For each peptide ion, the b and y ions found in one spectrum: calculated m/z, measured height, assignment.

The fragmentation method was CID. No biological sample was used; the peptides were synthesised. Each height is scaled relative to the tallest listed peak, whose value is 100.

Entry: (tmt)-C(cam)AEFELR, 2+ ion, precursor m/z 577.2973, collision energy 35
mass_to_charge=979.476 rel_int=13.0 annotation=b6;
mass_to_charge=866.392 rel_int=100.0 annotation=b5;
mass_to_charge=764.394 rel_int=7.0 annotation=y6;
mass_to_charge=737.349 rel_int=13.0 annotation=b4;
mass_to_charge=693.357 rel_int=2.0 annotation=y5;
mass_to_charge=590.281 rel_int=24.0 annotation=b3;
mass_to_charge=564.314 rel_int=19.0 annotation=y4;
mass_to_charge=461.238 rel_int=5.0 annotation=b2;
mass_to_charge=390.201 rel_int=6.0 annotation=b1;
mass_to_charge=288.203 rel_int=67.0 annotation=y2;
mass_to_charge=175.119 rel_int=6.0 annotation=y1

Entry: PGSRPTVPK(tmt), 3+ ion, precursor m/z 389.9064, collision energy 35
mass_to_charge=695.383 rel_int=26.0 annotation=b7;
mass_to_charge=596.315 rel_int=7.0 annotation=b6;
mass_to_charge=535.830 rel_int=48.0 annotation=y8^2+;
mass_to_charge=507.319 rel_int=15.0 annotation=y7^2+;
mass_to_charge=473.328 rel_int=73.0 annotation=y2;
mass_to_charge=463.803 rel_int=1.0 annotation=y6^2+;
mass_to_charge=398.215 rel_int=2.0 annotation=b4;
mass_to_charge=385.752 rel_int=1.0 annotation=y5^2+;
mass_to_charge=376.276 rel_int=24.0 annotation=y1;
mass_to_charge=348.195 rel_int=61.0 annotation=b7^2+;
mass_to_charge=298.661 rel_int=9.0 annotation=b6^2+;
mass_to_charge=286.702 rel_int=1.0 annotation=y3^2+;
mass_to_charge=248.137 rel_int=2.0 annotation=b5^2+;
mass_to_charge=242.114 rel_int=1.0 annotation=b3;
mass_to_charge=237.168 rel_int=100.0 annotation=y2^2+

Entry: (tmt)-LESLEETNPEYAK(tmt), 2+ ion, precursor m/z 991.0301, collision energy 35
mass_to_charge=1638.806 rel_int=5.0 annotation=y12;
mass_to_charge=1605.785 rel_int=5.0 annotation=b12;
mass_to_charge=1534.747 rel_int=5.0 annotation=b11;
mass_to_charge=1509.763 rel_int=11.0 annotation=y11;
mass_to_charge=1422.731 rel_int=6.0 annotation=y10;
mass_to_charge=1371.684 rel_int=13.0 annotation=b10;
mass_to_charge=1309.647 rel_int=18.0 annotation=y9;
mass_to_charge=1242.641 rel_int=2.0 annotation=b9;
mass_to_charge=1180.605 rel_int=21.0 annotation=y8;
mass_to_charge=1145.589 rel_int=47.0 annotation=b8;
mass_to_charge=1051.562 rel_int=28.0 annotation=y7;
mass_to_charge=1031.546 rel_int=23.0 annotation=b7;
mass_to_charge=950.514 rel_int=28.0 annotation=y6;
mass_to_charge=930.498 rel_int=43.0 annotation=b6;
mass_to_charge=836.472 rel_int=100.0 annotation=y5;
mass_to_charge=819.907 rel_int=6.0 annotation=y12^2+;
mass_to_charge=801.456 rel_int=47.0 annotation=b5;
mass_to_charge=739.419 rel_int=5.0 annotation=y4;
mass_to_charge=672.413 rel_int=24.0 annotation=b4;
mass_to_charge=655.327 rel_int=6.0 annotation=y9^2+;
mass_to_charge=610.376 rel_int=46.0 annotation=y3;
mass_to_charge=559.329 rel_int=26.0 annotation=b3;
mass_to_charge=472.297 rel_int=37.0 annotation=b2;
mass_to_charge=447.313 rel_int=29.0 annotation=y2;
mass_to_charge=376.276 rel_int=31.0 annotation=y1;
mass_to_charge=343.254 rel_int=12.0 annotation=b1

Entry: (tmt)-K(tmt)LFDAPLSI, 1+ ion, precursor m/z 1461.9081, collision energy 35
mass_to_charge=1330.813 rel_int=7.0 annotation=b8;
mass_to_charge=1243.781 rel_int=8.0 annotation=b7;
mass_to_charge=1130.697 rel_int=1.0 annotation=b6;
mass_to_charge=1033.645 rel_int=27.0 annotation=b5;
mass_to_charge=962.608 rel_int=100.0 annotation=b4;
mass_to_charge=847.581 rel_int=7.0 annotation=b3;
mass_to_charge=700.512 rel_int=5.0 annotation=b2;
mass_to_charge=587.428 rel_int=10.0 annotation=b1

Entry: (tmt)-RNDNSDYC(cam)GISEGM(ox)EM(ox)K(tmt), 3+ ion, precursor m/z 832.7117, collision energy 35
mass_to_charge=1565.685 rel_int=18.2 annotation=y11;
mass_to_charge=1424.643 rel_int=18.2 annotation=b10;
mass_to_charge=1072.485 rel_int=27.3 annotation=y7;
mass_to_charge=987.412 rel_int=27.3 annotation=b15^2+;
mass_to_charge=931.443 rel_int=9.1 annotation=b6;
mass_to_charge=922.891 rel_int=9.1 annotation=b14^2+;
mass_to_charge=856.411 rel_int=27.3 annotation=y5;
mass_to_charge=849.373 rel_int=18.2 annotation=b13^2+;
mass_to_charge=820.862 rel_int=72.7 annotation=b12^2+;
mass_to_charge=799.389 rel_int=18.2 annotation=y4;
mass_to_charge=756.341 rel_int=27.3 annotation=b11^2+;
mass_to_charge=712.825 rel_int=45.5 annotation=b10^2+;
mass_to_charge=656.283 rel_int=27.3 annotation=b9^2+;
mass_to_charge=652.354 rel_int=18.2 annotation=y3;
mass_to_charge=627.772 rel_int=9.1 annotation=b8^2+;
mass_to_charge=615.341 rel_int=18.2 annotation=b3;
mass_to_charge=523.311 rel_int=9.1 annotation=y2;
mass_to_charge=466.225 rel_int=100.0 annotation=b6^2+;
mass_to_charge=376.276 rel_int=18.2 annotation=y1;
mass_to_charge=308.174 rel_int=27.3 annotation=b3^2+

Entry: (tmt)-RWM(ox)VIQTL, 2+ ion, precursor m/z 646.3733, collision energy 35
mass_to_charge=931.539 rel_int=20.0 annotation=b5;
mass_to_charge=580.826 rel_int=100.0 annotation=b7^2+;
mass_to_charge=572.351 rel_int=20.0 annotation=b2;
mass_to_charge=530.302 rel_int=100.0 annotation=b6^2+

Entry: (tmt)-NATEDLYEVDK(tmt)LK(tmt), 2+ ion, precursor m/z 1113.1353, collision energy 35
mass_to_charge=1882.057 rel_int=5.0 annotation=y12;
mass_to_charge=1849.995 rel_int=23.0 annotation=b12;
mass_to_charge=1811.020 rel_int=7.0 annotation=y11;
mass_to_charge=1736.911 rel_int=17.0 annotation=b11;
mass_to_charge=1709.973 rel_int=6.0 annotation=y10;
mass_to_charge=1580.930 rel_int=16.0 annotation=y9;
mass_to_charge=1465.903 rel_int=55.0 annotation=y8;
mass_to_charge=1379.653 rel_int=93.0 annotation=b10;
mass_to_charge=1352.819 rel_int=27.0 annotation=y7;
mass_to_charge=1264.626 rel_int=12.0 annotation=b9;
mass_to_charge=1189.756 rel_int=15.0 annotation=y6;
mass_to_charge=1165.557 rel_int=29.0 annotation=b8;
mass_to_charge=1060.713 rel_int=35.0 annotation=y5;
mass_to_charge=1036.515 rel_int=39.0 annotation=b7;
mass_to_charge=961.645 rel_int=17.0 annotation=y4;
mass_to_charge=941.532 rel_int=15.0 annotation=y12^2+;
mass_to_charge=925.501 rel_int=20.0 annotation=b12^2+;
mass_to_charge=906.014 rel_int=5.0 annotation=y11^2+;
mass_to_charge=873.452 rel_int=19.0 annotation=b6;
mass_to_charge=868.959 rel_int=13.0 annotation=b11^2+;
mass_to_charge=855.490 rel_int=19.0 annotation=y10^2+;
mass_to_charge=846.618 rel_int=100.0 annotation=y3;
mass_to_charge=790.969 rel_int=4.0 annotation=y9^2+;
mass_to_charge=760.367 rel_int=66.0 annotation=b5;
mass_to_charge=733.455 rel_int=24.0 annotation=y8^2+;
mass_to_charge=645.341 rel_int=11.0 annotation=b4;
mass_to_charge=595.381 rel_int=4.0 annotation=y6^2+;
mass_to_charge=516.298 rel_int=9.0 annotation=b3;
mass_to_charge=489.360 rel_int=5.0 annotation=y2;
mass_to_charge=415.250 rel_int=3.0 annotation=b2;
mass_to_charge=376.276 rel_int=18.0 annotation=y1;
mass_to_charge=344.213 rel_int=2.0 annotation=b1

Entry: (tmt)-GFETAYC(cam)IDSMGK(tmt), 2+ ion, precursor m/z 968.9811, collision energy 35
mass_to_charge=1650.771 rel_int=4.9 annotation=y12;
mass_to_charge=1561.686 rel_int=12.2 annotation=b12;
mass_to_charge=1504.665 rel_int=4.9 annotation=b11;
mass_to_charge=1503.702 rel_int=4.9 annotation=y11;
mass_to_charge=1374.660 rel_int=21.9 annotation=y10;
mass_to_charge=1373.625 rel_int=12.2 annotation=b10;
mass_to_charge=1286.592 rel_int=80.5 annotation=b9;
mass_to_charge=1273.612 rel_int=14.6 annotation=y9;
mass_to_charge=1202.575 rel_int=26.8 annotation=y8;
mass_to_charge=1171.566 rel_int=12.2 annotation=b8;
mass_to_charge=1058.481 rel_int=17.1 annotation=b7;
mass_to_charge=1039.511 rel_int=24.4 annotation=y7;
mass_to_charge=898.451 rel_int=26.8 annotation=b6;
mass_to_charge=879.481 rel_int=14.6 annotation=y6;
mass_to_charge=825.889 rel_int=12.2 annotation=y12^2+;
mass_to_charge=766.397 rel_int=26.8 annotation=y5;
mass_to_charge=752.355 rel_int=4.9 annotation=y11^2+;
mass_to_charge=735.387 rel_int=24.4 annotation=b5;
mass_to_charge=664.350 rel_int=19.5 annotation=b4;
mass_to_charge=651.370 rel_int=100.0 annotation=y4;
mass_to_charge=601.791 rel_int=2.4 annotation=y8^2+;
mass_to_charge=564.338 rel_int=7.3 annotation=y3;
mass_to_charge=563.303 rel_int=21.9 annotation=b3;
mass_to_charge=434.260 rel_int=7.3 annotation=b2;
mass_to_charge=433.297 rel_int=12.2 annotation=y2;
mass_to_charge=376.276 rel_int=21.9 annotation=y1;
mass_to_charge=287.192 rel_int=4.9 annotation=b1

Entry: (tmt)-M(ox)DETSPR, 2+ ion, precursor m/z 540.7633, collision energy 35
mass_to_charge=906.408 rel_int=8.0 annotation=b6;
mass_to_charge=809.355 rel_int=27.0 annotation=b5;
mass_to_charge=722.323 rel_int=9.0 annotation=b4;
mass_to_charge=704.321 rel_int=9.0 annotation=y6;
mass_to_charge=621.275 rel_int=38.0 annotation=b3;
mass_to_charge=589.294 rel_int=100.0 annotation=y5;
mass_to_charge=492.233 rel_int=73.0 annotation=b2;
mass_to_charge=460.251 rel_int=64.0 annotation=y4;
mass_to_charge=377.206 rel_int=8.0 annotation=b1;
mass_to_charge=359.204 rel_int=11.0 annotation=y3;
mass_to_charge=272.172 rel_int=20.0 annotation=y2;
mass_to_charge=230.629 rel_int=2.0 annotation=y4^2+;
mass_to_charge=175.119 rel_int=5.0 annotation=y1

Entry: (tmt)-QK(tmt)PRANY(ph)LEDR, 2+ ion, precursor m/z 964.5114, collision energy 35
mass_to_charge=1753.904 rel_int=100.0 annotation=b10;
mass_to_charge=1638.877 rel_int=25.0 annotation=b9;
mass_to_charge=1570.794 rel_int=3.0 annotation=y10;
mass_to_charge=1509.834 rel_int=2.0 annotation=b8;
mass_to_charge=1396.750 rel_int=3.0 annotation=b7;
mass_to_charge=1213.536 rel_int=32.0 annotation=y9;
mass_to_charge=1153.721 rel_int=13.0 annotation=b6;
mass_to_charge=1116.483 rel_int=9.0 annotation=y8;
mass_to_charge=1039.678 rel_int=14.0 annotation=b5;
mass_to_charge=968.641 rel_int=6.0 annotation=b4;
mass_to_charge=889.345 rel_int=11.0 annotation=y6;
mass_to_charge=877.456 rel_int=69.0 annotation=b10^2+;
mass_to_charge=819.942 rel_int=8.0 annotation=b9^2+;
mass_to_charge=785.901 rel_int=14.0 annotation=y10^2+;
mass_to_charge=775.302 rel_int=7.0 annotation=y5;
mass_to_charge=755.421 rel_int=2.0 annotation=b8^2+;
mass_to_charge=715.487 rel_int=55.0 annotation=b2;
mass_to_charge=698.879 rel_int=3.0 annotation=b7^2+;
mass_to_charge=577.364 rel_int=2.0 annotation=b6^2+;
mass_to_charge=532.273 rel_int=3.0 annotation=y4;
mass_to_charge=419.188 rel_int=1.0 annotation=y3;
mass_to_charge=358.229 rel_int=6.0 annotation=b1;
mass_to_charge=290.146 rel_int=6.0 annotation=y2